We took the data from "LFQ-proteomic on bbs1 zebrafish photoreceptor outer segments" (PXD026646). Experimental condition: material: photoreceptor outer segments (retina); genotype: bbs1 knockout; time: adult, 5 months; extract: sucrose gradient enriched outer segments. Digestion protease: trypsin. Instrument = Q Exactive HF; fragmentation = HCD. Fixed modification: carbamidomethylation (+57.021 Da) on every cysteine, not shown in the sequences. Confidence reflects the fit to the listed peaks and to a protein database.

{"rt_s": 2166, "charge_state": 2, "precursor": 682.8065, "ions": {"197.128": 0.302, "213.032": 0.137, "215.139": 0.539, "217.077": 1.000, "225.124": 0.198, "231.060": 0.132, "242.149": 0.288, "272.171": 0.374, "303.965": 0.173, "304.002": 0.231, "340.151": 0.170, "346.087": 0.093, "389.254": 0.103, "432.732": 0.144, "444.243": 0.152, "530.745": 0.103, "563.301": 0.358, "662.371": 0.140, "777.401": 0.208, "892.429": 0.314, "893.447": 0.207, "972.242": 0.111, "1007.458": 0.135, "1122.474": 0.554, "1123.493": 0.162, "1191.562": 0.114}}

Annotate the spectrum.
563.30 (y5) | 662.37 (y6 +V) | 777.40 (y7 +D) | 892.43 (y8 +D) | 1007.46 (y9 +D) | 1122.47 (y10 +D) | 444.24 (y4-H2O) | 225.12 (b2-H2O) | 340.15 (b3-H2O) | 215.14 (a2) | 231.06 (int. DD) | 346.09 (int. DDD)

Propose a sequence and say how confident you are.
EIDDDDVTESVK
P(correct): 99%

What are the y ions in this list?
y5, y6, y7, y8, y9 and y10.

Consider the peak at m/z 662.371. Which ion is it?
The peak at m/z 662.371 is assigned to y6, which represents the last 6 residues (VTESVK), charge 1+.